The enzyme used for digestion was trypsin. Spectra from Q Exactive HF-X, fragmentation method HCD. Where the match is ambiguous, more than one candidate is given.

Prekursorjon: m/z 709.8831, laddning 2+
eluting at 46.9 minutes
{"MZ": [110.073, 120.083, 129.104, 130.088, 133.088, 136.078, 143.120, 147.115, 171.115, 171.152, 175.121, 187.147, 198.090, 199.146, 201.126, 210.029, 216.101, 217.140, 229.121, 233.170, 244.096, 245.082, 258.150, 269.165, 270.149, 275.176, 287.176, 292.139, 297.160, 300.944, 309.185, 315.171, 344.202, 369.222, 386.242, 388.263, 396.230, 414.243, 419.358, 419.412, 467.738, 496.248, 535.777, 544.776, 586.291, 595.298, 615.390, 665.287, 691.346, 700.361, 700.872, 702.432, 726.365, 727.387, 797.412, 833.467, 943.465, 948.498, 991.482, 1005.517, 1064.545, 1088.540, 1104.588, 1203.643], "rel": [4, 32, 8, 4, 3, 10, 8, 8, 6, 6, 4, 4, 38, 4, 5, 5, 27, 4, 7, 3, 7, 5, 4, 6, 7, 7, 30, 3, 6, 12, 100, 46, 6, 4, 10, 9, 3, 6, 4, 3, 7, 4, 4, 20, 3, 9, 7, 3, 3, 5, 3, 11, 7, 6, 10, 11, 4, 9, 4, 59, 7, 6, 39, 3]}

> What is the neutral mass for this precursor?
Result 1417.752 Da; calc: (m/z − 1.00728) × 2.

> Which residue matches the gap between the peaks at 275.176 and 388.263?
Observed 113.087, residue mass 113.084, matched to leucine or isoleucine (L/I).

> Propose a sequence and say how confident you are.
GSAVVGDMSGGLLQK
Estimated confidence: 0.99

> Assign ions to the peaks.
* 147.115 = y1+
* 275.176 = y2+
* 388.263 = y3+
* 615.390 = y6+
* 702.432 = y7+
* 833.467 = y8+
* 948.498 = y9+
* 1005.517 = y10+
* 1104.588 = y11+
* 1203.643 = y12+
* 216.101 = b3+
* 315.171 = b4+
* 414.243 = b5+
* 586.291 = b7+
* 129.104 = y1-H2O+
* 130.088 = y1-NH3+
* 258.150 = y2-NH3+
* 198.090 = b3-H2O+
* 297.160 = b4-H2O+
* 396.230 = b5-H2O+
* 287.176 = a4+
* 386.242 = a5+
* 700.872 = parent-H2O++

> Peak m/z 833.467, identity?
It is y8+ at m/z 833.467: the last 8 residues (MSGGLLQK), charge 1+.

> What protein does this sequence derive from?
PTS mannose transporter subunit IID (levG, A0A1D2KE59, Brochothrix thermosphacta), residues 172 to 186.

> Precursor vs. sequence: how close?
The expected m/z is 709.8690, making the error +19.8 ppm.

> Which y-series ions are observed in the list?
y1, y2, y3, y6, y7, y8, y9, y10, y11 and y12.